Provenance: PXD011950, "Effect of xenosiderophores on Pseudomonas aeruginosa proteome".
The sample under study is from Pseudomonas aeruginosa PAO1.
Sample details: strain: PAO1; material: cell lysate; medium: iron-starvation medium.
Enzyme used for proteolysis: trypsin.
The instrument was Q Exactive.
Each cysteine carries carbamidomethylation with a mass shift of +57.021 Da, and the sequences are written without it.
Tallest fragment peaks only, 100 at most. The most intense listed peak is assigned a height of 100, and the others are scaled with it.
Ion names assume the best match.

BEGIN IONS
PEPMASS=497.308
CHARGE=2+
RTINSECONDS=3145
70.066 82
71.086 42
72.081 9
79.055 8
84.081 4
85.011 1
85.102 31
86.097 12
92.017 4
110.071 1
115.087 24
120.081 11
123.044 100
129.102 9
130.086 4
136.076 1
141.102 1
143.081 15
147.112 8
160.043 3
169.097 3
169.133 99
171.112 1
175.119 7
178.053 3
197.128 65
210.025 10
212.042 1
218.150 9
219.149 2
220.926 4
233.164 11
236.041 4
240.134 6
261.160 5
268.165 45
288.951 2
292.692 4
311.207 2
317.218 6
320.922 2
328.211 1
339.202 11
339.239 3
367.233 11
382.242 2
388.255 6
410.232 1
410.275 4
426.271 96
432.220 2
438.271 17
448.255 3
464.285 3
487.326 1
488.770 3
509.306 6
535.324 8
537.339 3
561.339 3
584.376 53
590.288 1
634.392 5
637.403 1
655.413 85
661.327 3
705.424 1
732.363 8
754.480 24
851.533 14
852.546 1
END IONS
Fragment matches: 147.112 y1 +K; 218.150 y2 +A; 317.218 y3 +V; 388.255 y4 +A; 487.326 y5 +V; 584.376 y6 +P; 292.692 y6^2+; 655.413 y7 +A; 328.211 y7^2+; 754.480 y8 +V; 851.533 y9 +P; 426.271 y9^2+; 143.081 b2 +AA; 240.134 b3 +P; 339.202 b4 +V; 129.102 y1-18; 130.086 y1-17; 115.087 a2; 311.207 a4; 141.102 int(AP-28); 169.097 int(AP); 169.133 int(PV-28); 171.112 int(VA); 197.128 int(PV); 268.165 int(APV); 367.233 int(VAPV); 438.271 int(PVAVA); 464.285 int(PVAPV); 535.324 int(PVAPVA); 70.066 imm P; 72.081 imm V; 84.081 imm K-17
Leading candidate: AAPVAPVAVAK
Match confidence: secure
Mods: none
Calculated mass: 992.6019 Da